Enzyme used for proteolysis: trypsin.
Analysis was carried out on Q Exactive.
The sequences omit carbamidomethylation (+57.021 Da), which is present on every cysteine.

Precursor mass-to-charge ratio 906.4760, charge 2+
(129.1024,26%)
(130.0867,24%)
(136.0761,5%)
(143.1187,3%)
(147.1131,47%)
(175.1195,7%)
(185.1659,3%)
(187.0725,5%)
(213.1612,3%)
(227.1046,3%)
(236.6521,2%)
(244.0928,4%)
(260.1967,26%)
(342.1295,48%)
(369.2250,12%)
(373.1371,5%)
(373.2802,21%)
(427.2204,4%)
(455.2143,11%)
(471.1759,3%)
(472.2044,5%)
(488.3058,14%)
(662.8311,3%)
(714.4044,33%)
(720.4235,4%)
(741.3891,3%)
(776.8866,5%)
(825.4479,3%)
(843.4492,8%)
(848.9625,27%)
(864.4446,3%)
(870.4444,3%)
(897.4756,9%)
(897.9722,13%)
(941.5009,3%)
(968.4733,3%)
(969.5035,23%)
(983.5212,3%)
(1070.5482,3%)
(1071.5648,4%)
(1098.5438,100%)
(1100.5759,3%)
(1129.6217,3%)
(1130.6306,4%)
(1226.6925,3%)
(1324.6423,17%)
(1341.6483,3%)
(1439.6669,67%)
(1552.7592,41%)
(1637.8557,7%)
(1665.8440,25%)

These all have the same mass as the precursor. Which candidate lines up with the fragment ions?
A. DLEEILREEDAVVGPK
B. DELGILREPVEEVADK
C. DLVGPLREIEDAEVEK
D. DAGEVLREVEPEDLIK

Option D, DAGEVLREVEPEDLIK. Number of matched b and y ions: 3 for A, 3 for B, 3 for C and 22 for D.

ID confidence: 99%
Ions assigned: y1-H2O+ = 129.1024, y1-NH3+ = 130.0867, y1+ = 147.1131, internal-VL-CO = 185.1659, b2+ = 187.0725, internal-VL = 213.1612, internal-EP = 227.1046, b3+ = 244.0928, y2+ = 260.1967, internal-PED = 342.1295, b4+ = 373.1371, y3+ = 373.2802, internal-EVEP = 455.2143, internal-EPED = 471.1759, b5+ = 472.2044, y4+ = 488.3058, b12++ = 662.8311, y6+ = 714.4044, b7+ = 741.3891, b14++ = 776.8866, y7-H2O+ = 825.4479, y7+ = 843.4492, y15++ = 848.9625, b8+ = 870.4444, p-H2O++ = 897.4756, p-NH3++ = 897.9722, b9+ = 969.5035, a10+ = 1070.5482, y9+ = 1071.5648, b10+ = 1098.5438, b12+ = 1324.6423, b13+ = 1439.6669, b14+ = 1552.7592, b15+ = 1665.8440